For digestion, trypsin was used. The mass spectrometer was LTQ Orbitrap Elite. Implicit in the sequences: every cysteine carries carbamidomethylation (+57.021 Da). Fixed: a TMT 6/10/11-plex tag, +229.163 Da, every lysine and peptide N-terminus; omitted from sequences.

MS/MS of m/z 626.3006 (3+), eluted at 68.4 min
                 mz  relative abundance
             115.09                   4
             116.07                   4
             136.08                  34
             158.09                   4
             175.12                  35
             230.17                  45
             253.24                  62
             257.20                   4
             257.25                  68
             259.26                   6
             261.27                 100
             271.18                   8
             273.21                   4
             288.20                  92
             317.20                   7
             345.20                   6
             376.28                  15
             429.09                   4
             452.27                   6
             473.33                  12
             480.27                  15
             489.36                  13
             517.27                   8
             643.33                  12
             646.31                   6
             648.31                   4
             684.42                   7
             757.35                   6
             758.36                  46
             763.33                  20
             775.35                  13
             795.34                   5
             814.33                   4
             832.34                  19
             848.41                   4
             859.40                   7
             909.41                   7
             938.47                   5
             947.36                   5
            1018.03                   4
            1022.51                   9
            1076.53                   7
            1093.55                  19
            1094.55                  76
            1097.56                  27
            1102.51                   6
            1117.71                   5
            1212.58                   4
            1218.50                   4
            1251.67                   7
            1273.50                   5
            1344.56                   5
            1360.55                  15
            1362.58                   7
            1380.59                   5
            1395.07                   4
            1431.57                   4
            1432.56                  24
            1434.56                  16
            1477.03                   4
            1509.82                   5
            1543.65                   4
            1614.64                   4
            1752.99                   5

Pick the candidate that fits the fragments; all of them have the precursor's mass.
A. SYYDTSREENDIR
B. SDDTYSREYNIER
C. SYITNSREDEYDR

A, SYYDTSREENDIR. b and y ions matched to peaks: 11 for A, 3 for B and 3 for C.

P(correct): 99%
Fragment annotation: imm. Y at 136.08, y1-17 at 158.09, y1 at 175.12, tag ion at 230.17, y2-17 at 271.18, y2 at 288.20, b1 at 317.20, a2 at 452.27, b2 at 480.27, y4 at 517.27, b3 at 643.33, y5 at 646.31, y6-18 at 757.35, b4 at 758.36, y6 at 775.35, b11^2 at 795.34, b5 at 859.40, y9-17 at 1102.51, y11-17 at 1380.59, y12-17 at 1543.65